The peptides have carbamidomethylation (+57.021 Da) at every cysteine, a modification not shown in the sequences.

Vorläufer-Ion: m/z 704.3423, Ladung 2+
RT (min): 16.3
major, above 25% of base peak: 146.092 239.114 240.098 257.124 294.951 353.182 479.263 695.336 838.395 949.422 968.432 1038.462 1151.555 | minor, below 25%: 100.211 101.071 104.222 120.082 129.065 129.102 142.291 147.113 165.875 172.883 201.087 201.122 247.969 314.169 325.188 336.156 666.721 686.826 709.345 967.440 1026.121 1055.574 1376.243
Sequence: QQLAEETEGFQK [secure, 99%]
PTMs: none
Formula: C60H94N16O23
Error: +1.6 ppm
Bonds covered: 7 of 11
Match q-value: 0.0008
Stretches of unproven order: T7-E8, G9-Q11
Assignments:
m/z 695.34: parent-H2O 2+
m/z 240.10: b2-NH3
m/z 1151.56: y10
m/z 353.18: b3-NH3
m/z 1038.46: y9
m/z 968.43: b9-H2O
m/z 838.40: y7
m/z 239.11: b2-H2O
m/z 479.26: y4
m/z 949.42: y8-H2O
m/z 257.12: b2
m/z 147.11: y1
m/z 967.44: y8
m/z 129.10: y1-H2O
m/z 709.35: y6
m/z 201.09: int AE
m/z 314.17: int LAE
m/z 101.07: a1
m/z 120.08: imm. F

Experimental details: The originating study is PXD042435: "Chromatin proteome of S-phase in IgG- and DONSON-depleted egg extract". Derived from Xenopus laevis. Sample conditions: material: egg extract replicating chromatin; fraction: band 02. The sample was digested using trypsin. Acquired on Orbitrap Fusion Lumos.